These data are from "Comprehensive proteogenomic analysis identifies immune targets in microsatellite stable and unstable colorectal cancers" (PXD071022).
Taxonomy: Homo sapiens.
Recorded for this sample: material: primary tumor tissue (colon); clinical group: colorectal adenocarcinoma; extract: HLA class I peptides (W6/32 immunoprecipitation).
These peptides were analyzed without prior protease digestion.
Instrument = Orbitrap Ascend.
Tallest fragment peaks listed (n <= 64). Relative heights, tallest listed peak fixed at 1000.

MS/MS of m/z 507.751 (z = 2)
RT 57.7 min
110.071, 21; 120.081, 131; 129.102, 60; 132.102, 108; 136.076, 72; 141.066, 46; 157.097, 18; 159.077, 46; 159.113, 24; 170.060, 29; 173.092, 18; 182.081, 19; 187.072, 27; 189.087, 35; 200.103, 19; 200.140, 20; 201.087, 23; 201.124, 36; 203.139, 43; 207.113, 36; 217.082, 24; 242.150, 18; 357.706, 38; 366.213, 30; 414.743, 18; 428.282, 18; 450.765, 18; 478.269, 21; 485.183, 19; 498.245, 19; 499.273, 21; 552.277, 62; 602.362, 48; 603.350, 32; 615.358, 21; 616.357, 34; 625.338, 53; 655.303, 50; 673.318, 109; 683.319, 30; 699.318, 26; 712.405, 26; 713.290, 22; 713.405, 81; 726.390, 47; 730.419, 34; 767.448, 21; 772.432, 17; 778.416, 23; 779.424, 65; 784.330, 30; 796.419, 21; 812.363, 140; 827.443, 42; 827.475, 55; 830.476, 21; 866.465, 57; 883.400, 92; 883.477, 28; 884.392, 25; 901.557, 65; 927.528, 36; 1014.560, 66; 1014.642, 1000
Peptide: VEVHSMEAL
Conf.: very likely
Elemental formula: C43H71N11O15S | Matched intensity: 15% | Bonds covered: 4 of 8 | Source protein: Protein transport protein Sec16A (SEC16A, O15027) | Location: 1476-1484 | Organism: Homo sapiens | Order not fixed by the main ion series: V1-S5
Peak annotations: 132.102: y1; 203.139: y2; 552.277: b5; 683.319: b6; 812.363: b7; 883.400: b8; 201.124: a2; 110.071: imm H